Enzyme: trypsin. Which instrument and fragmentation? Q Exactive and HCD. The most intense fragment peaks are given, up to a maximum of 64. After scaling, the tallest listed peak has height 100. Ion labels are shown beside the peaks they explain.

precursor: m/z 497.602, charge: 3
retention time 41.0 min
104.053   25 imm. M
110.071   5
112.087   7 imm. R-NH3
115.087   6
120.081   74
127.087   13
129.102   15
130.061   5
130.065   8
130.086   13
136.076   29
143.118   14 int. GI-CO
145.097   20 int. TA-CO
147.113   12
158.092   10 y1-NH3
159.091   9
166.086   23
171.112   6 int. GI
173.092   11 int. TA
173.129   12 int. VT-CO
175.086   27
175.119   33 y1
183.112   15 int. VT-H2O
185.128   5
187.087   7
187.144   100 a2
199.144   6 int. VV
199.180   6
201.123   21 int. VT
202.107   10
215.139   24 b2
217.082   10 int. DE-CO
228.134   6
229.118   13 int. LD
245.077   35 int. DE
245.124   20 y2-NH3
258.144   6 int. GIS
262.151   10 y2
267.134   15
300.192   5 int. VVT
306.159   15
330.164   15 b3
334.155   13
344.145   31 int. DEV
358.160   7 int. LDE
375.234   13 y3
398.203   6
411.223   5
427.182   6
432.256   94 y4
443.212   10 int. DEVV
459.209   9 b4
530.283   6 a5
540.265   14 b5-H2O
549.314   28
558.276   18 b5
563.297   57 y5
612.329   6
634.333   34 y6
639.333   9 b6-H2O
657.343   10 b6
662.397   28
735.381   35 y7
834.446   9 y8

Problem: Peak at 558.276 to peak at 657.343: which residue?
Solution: That is a gap of 99.067, so it matches valine (V) (residue mass 99.068).

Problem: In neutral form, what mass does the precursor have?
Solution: Applying (m/z − 1.00728) × 3 yields 1489.784 Da.

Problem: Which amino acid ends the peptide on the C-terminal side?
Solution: Arginine, written R.

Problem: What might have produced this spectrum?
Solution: TLDEVVVTAMGISR, probability 0.99